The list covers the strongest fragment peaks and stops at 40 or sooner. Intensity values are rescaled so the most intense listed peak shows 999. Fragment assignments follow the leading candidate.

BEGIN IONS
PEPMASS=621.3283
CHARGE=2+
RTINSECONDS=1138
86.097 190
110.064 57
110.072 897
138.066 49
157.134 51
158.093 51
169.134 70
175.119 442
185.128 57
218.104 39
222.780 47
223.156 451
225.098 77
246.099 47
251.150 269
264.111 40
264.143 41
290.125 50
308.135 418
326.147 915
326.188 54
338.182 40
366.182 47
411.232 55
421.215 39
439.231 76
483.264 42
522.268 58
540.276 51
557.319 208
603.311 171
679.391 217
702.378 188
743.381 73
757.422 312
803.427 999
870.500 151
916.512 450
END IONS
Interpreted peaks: y1+ +R at 175.119; y5+ at 603.311; y6+ +V at 702.378; y7+ +T at 803.427; y8+ +I at 916.512; b3+ +TSH at 326.147; b4+ +I at 439.231; b5+ +T at 540.276; y1-NH3+ at 158.093; b3-H2O+ at 308.135; b5-H2O+ at 522.268; int(HI-CO) at 223.156; int(SH) at 225.098; int(HI) at 251.150; int(SHI) at 338.182; immonium L/I at 86.097; immonium H at 110.072
Call: TSHITVVVS(fo)DR - probable, 85%; or something else - outside chance, 15%
Modified residues: formylation on S9; Elemental formula: C52H88N16O19; Error: +0.7 ppm; Matched intensity: 77%; Backbone bonds with an ion: 5 of 10; Stretches of unproven order: T1-H3, V7-D10

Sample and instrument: The protein sample was treated with trypsin for digestion. For these spectra the fragmentation method was HCD.